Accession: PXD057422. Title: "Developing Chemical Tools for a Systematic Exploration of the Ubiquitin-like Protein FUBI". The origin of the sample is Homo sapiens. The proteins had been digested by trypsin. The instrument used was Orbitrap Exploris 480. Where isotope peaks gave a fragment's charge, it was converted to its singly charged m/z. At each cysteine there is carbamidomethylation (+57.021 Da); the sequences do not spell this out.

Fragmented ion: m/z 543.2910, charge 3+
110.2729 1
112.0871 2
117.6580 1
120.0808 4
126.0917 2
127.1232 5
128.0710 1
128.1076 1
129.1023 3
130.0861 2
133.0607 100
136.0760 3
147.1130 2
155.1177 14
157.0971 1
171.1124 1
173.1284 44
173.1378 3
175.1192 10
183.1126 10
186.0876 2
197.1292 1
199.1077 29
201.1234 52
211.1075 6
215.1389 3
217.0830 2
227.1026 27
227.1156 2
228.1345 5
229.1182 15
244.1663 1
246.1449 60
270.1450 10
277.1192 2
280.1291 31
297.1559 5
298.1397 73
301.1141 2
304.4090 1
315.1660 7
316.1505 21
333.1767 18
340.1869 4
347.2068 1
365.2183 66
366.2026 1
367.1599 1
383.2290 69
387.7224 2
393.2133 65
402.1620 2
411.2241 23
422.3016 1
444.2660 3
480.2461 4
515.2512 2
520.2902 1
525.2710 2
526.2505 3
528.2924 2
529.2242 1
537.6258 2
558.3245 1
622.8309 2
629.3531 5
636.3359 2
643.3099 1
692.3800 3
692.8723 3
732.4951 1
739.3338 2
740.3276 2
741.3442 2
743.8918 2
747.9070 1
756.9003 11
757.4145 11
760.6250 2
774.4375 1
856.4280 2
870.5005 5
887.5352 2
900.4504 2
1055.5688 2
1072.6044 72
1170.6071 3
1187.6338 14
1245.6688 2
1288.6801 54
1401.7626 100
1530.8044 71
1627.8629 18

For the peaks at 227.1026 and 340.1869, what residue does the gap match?
The separation is 113.0843, consistent with leucine or isoleucine (L/I) at residue mass 113.0841.

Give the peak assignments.
112.09 -> imm(R-17), 175.12 -> y1, 199.11 -> a2, 227.10 -> b2, 301.11 -> int DGQ, 340.19 -> b3, 387.72 -> y6^2+, 402.16 -> int TDGQ, 444.27 -> y7^2+, 528.29 -> y9-17^2+, 629.35 -> y5-17, 636.34 -> y11-17^2+, 692.38 -> y12-18^2+, 692.87 -> y12-17^2+, 741.34 -> b7, 756.90 -> y13-18^2+, 757.41 -> y6-17, 774.44 -> y6, 870.50 -> y7-17, 1055.57 -> y9-17, 1072.60 -> y9, 1170.61 -> y10-17, 1187.63 -> y10, 1288.68 -> y11, 1401.76 -> y12, 1530.80 -> y13, 1627.86 -> p

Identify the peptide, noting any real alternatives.
PELTDGQIQAMLRR
P(correct): 99%

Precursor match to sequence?
The expected m/z is 543.2910, making the error 0.0 ppm.